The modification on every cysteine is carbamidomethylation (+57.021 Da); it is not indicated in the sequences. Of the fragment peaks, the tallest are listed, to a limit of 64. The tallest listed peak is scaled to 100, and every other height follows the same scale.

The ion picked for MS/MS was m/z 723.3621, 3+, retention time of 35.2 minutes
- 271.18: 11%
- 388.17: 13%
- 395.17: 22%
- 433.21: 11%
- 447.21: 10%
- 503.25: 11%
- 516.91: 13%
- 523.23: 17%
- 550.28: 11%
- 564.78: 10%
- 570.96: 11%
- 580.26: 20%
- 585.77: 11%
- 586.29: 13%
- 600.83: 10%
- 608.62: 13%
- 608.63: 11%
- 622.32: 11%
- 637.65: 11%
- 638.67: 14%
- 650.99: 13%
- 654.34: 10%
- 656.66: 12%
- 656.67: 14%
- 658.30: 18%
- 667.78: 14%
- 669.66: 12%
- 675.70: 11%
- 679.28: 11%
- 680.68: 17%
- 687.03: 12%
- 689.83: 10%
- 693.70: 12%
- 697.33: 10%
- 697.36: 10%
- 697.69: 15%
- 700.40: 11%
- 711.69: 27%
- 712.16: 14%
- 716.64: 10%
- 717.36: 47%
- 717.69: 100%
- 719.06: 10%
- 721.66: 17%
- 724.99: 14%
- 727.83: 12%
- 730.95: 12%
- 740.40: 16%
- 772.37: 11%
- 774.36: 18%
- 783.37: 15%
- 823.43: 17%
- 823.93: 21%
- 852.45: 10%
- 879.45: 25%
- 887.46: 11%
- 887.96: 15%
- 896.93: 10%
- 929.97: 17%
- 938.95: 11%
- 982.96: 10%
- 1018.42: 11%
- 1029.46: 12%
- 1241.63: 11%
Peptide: no reliable match
Neutral mass: 2167.064 Da

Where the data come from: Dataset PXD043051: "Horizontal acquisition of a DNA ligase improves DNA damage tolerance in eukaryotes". The sample under study is from Adineta vaga. Sample conditions: material: whole animal soluble protein extract. Digest: trypsin. The spectra were recorded on timsTOF Pro.